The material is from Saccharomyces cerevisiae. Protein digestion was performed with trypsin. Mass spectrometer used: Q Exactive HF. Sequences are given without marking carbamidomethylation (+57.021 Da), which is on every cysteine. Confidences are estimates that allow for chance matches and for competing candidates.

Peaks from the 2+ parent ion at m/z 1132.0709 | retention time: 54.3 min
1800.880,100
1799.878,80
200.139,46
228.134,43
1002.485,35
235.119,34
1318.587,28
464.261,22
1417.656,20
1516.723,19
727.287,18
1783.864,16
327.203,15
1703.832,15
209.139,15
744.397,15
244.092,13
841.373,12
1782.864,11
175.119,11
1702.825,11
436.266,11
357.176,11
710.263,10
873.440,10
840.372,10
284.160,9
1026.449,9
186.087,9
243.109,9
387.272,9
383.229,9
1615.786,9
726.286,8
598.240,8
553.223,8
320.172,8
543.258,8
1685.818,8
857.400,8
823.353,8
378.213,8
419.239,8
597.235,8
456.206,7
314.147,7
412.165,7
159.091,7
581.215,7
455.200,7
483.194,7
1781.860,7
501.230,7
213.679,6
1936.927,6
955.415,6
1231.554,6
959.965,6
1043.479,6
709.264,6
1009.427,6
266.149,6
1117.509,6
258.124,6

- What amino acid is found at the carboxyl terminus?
  It is arginine (R).

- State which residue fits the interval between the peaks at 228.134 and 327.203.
  For a gap of 99.069, the match is valine (V), with residue mass 99.068.

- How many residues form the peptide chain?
  It has 20 residues.

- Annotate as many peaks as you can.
  175.119 -> y1 +R, 387.272 -> y3 +LV, 744.397 -> y6 +NNE, 873.440 -> y7 +E, 1002.485 -> y8 +E, 1117.509 -> y9 +D, 1231.554 -> y10 +N, 1318.587 -> y11 +S, 1417.656 -> y12 +V, 1516.723 -> y13 +V, 1615.786 -> y14 +V, 1702.825 -> y15 +S, 1799.878 -> y16 +P, 1936.927 -> y17 +H, 228.134 -> b2 +NI, 327.203 -> b3 +V, 464.261 -> b4 +H, 1781.860 -> y16-H2O, 1782.864 -> y16-NH3, 959.965 -> y17-H2O^2, 200.139 -> a2, 436.266 -> a4, 235.119 -> int HP, 244.092 -> int EN, 266.149 -> int PSV-H2O, 284.160 -> int PSV, 357.176 -> int NEL, 383.229 -> int PSVV, 1703.832 -> y15 isotope, 1783.864 -> y16-NH3 isotope, 1800.880 -> y16 isotope

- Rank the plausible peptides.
  NIVHPSVVVSNDEENNELVR (prob. 0.99)